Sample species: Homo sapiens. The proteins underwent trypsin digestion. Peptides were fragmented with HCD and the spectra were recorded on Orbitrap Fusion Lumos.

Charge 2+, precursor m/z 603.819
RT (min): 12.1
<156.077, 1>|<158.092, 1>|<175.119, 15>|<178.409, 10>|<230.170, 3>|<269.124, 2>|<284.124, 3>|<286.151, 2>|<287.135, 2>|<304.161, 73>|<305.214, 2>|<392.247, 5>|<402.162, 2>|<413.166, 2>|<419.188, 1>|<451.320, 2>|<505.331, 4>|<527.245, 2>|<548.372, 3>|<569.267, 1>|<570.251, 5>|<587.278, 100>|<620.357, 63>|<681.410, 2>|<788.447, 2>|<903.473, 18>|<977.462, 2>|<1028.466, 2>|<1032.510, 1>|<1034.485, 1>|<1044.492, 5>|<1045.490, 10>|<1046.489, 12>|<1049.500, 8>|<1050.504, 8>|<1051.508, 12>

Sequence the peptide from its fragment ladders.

Precursor record: m/z 603.819 | charge 2+ | neutral mass 1205.623 Da.

y-ion ladder, read starting at the C-terminus, from H2O plus a proton (19.018):
y1 175.119: +156.101 = R
y2 304.161: +129.042 = E
y3 419.188: +115.027 = D
y5 587.278: +168.090 = a gap that could be A + P
From the final y ion to the full peptide (MH+): 619.35 = an open gap

b fragments, read from the N-terminus, starting with one proton (1.007):
b1 392.247: +391.240 = S with the terminal +304.21
b2 505.331: +113.084 = L/I
b3 620.357: +115.026 = D
b5 788.447: +168.090 = a gap that could be A + P
b6 903.473: +115.026 = D
b7 1032.510: +129.037 = E
Mass difference, last b ion to MH+ minus H2O: 156.11 = R

Reading, N- to C-terminus: (tmtpro)-SLD[168.090]DER (unresolved stretches are given as masses). Each L may be isoleucine.

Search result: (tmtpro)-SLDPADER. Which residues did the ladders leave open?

168.090 Da is PA, whose residues add up to 168.090.
Peptide mass: 1205.621 Da (calculated).

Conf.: 99%
Peaks accounted for: 158.092 [y1-NH3], 175.119 [y1], 284.124 [DPA internal], 286.151 [y2-H2O], 287.135 [y2-NH3], 304.161 [y2], 305.214 [intact tag], 392.247 [b1], 402.162 [y3-NH3], 413.166 [PADE internal], 419.188 [y3], 505.331 [b2], 569.267 [y5-H2O], 570.251 [y5-NH3], 587.278 [y5], 620.357 [b3], 788.447 [b5], 903.473 [b6], 1032.510 [b7]